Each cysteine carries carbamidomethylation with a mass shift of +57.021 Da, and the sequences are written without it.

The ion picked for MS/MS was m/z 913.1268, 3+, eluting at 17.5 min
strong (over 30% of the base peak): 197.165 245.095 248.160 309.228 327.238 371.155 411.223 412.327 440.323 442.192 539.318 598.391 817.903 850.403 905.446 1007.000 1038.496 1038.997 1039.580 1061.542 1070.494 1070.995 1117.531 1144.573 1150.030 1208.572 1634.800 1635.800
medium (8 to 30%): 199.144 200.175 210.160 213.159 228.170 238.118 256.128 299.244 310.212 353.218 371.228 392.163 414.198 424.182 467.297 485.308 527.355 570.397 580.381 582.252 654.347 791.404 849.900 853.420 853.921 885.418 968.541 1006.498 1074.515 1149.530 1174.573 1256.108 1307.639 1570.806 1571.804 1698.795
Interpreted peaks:
| m/z | ion |
|---|---|
| 248.160 | y2+ +TK |
| 411.223 | y3+ +Y |
| 539.318 | y4+ +K |
| 654.347 | y5+ +D |
| 791.404 | y6+ +H |
| 905.446 | y7+ +N |
| 1061.542 | y9+ +GV |
| 1208.572 | y10+ +M[+15.9949] |
| 1307.639 | y11+ +V |
| 1698.795 | y14+ +PM[+15.9949]F |
| 849.900 | y14++ |
| 885.418 | y15++ +A |
| 1070.494 | y19++ |
| 1149.530 | y21++ +SA |
| 228.170 | b2+ +KV |
| 327.238 | b3+ +V |
| 440.323 | b4+ +I |
| 527.355 | b5+ +S |
| 598.391 | b6+ +A |
| 968.541 | b10+ |
| 1039.580 | b11+ +A |
| 1144.573 | y10-CH4SO+ |
| 1634.800 | y14-CH4SO+ |
| 817.903 | y14-CH4SO++ |
| 853.420 | y15-CH4SO++ |
| 1038.496 | y19-CH4SO++ |
| 1117.531 | y21-CH4SO++ |
| 210.160 | b2-H2O+ |
| 309.228 | b3-H2O+ |
| 310.212 | b3-NH3+ |
| 580.381 | b6-H2O+ |
| 200.175 | a2+ |
| 299.244 | a3+ |
| 412.327 | a4+ |
| 570.397 | a6+ |
| 199.144 | internal-VV |
| 213.159 | internal-VI |
| 238.118 | internal-SAP-H2O |
| 245.095 | internal-PM[+15.9949] |
| 256.128 | internal-SAP |
| 371.155 | internal-PSAD |
| 371.228 | internal-VISA |
| 392.163 | internal-PM[+15.9949]F |
| 442.192 | internal-PSADA |
| 850.403 | y14++ isotope |
| 853.921 | y15-CH4SO++ isotope |
| 1038.997 | y19-CH4SO++ isotope |
| 1070.995 | y19++ isotope |
| 1150.030 | y21++ isotope |
| 1635.800 | y14-CH4SO+ isotope |
Candidate: KVVISAPSADAPM[+15.9949]FVM[+15.9949]GVNHDKYTK
How sure: secure, 99%
Formula: C121H193N31O37S2 | Precursor error: -1.1 ppm | Cleavages seen: 16 of 24 | Precursor neutral mass: 2736.359 Da | Order not fixed by the main ion series: K1-V2, P7-D10, P12-F14, G17-V18, T24-K25

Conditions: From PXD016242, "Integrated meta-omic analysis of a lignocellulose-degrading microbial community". Recorded for this sample: organism: SEM1b microbial consortium (Ruminiclostridium thermocellum, Coprothermobacter proteolyticus, Methanothermobacter thermautotrophicus and others); material: cells from culture; medium: spruce cellulose medium; time: 13 h. Protease for the digest: trypsin. The instrument was Q Exactive, and the fragmentation method was HCD.